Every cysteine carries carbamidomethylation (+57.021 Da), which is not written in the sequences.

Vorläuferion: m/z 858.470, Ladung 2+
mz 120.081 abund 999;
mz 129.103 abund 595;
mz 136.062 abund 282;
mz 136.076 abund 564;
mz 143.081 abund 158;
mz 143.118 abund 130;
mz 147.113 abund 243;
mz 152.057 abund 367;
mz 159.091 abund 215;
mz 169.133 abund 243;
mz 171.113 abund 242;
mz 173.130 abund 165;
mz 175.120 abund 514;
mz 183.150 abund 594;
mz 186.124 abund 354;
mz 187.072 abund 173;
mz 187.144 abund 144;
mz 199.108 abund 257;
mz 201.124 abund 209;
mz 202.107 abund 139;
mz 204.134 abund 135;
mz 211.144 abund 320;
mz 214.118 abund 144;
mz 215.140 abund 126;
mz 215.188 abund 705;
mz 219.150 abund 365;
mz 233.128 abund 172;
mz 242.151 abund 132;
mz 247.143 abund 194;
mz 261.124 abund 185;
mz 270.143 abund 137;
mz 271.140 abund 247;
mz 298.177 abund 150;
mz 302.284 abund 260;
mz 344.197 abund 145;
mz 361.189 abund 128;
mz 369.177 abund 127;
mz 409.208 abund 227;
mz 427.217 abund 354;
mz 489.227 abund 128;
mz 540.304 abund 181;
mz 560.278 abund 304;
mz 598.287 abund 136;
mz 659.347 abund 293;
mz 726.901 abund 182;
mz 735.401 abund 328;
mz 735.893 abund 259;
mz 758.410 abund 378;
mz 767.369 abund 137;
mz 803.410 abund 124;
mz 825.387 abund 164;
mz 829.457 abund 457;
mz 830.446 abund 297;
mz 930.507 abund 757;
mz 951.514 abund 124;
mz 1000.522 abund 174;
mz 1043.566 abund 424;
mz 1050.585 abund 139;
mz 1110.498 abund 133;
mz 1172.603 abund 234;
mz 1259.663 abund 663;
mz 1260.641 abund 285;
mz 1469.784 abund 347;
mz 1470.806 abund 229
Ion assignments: 120.081 Imm-F; 930.507 y9; 1259.663 y12; 175.120 y1; 829.457 y8; 1043.566 y10; 758.410 y7; 219.150 a2; 427.217 int. PLSE; 1469.784 y14; 735.401 y14 2+; 560.278 y5; 659.347 y6; 247.143 b2; 726.901 y14-NH3 2+; 540.304 int. PLSEL; 298.177 int. PLS; 344.197 b3; 361.189 y3
Match: VFPLSELTAVVAQGER, probability 0.99
Elemental formula: C77H126N20O24; Monoisotopic mass: 1714.9254 Da; Matched intensity: 40%; Bonds covered: 11 of 15; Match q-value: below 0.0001; Protein match: NB-ARC and TPR repeat-containig protein (Esi_0064_0062, D8LRB0); Observed mass: 1714.925 Da; Stretches of unproven order: V1-F2, S5-E6, A12-Q13, G14-E15

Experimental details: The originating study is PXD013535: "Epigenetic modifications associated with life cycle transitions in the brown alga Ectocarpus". Sample: Ectocarpus siliculosus. Sample details: strain: Ec32; material: histones from isolated nuclei; extract: acid-extracted histones, SDS-PAGE gel band, protease digest. The protein sample was treated with trypsin for digestion. Instrument: Q Exactive HF-X (fragmentation by HCD).